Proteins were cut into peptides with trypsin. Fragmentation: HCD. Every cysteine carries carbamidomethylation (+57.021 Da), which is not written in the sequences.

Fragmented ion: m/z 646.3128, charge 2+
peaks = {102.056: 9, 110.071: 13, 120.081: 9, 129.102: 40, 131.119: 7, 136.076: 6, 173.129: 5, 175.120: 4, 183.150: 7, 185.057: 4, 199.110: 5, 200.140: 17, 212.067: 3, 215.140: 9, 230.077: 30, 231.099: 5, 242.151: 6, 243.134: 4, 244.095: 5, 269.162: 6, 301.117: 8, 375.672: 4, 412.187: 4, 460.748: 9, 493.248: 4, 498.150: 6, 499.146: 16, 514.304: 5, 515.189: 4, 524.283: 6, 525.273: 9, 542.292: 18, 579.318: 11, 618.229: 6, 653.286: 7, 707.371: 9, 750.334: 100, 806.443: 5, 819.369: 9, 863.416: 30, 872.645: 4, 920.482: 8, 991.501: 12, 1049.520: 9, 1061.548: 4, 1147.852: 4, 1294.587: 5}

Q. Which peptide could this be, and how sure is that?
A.
1) DNAKLPCFNGR	almost certain, 99%

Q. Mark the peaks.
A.
mz,ion
120.081,Imm-F
175.120,y1+
200.140,int. AK
212.067,b2-H2O+
230.077,b2+
301.117,b3+
375.672,y6++
412.187,b4-NH3+
493.248,y4+
524.283,b5-H2O+
525.273,b5-NH3+
542.292,b5+
653.286,y5+
750.334,y6+
863.416,y7+
991.501,y8+

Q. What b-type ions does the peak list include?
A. b2, b3 and b5.

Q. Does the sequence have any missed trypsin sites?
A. 1 in total, after K4.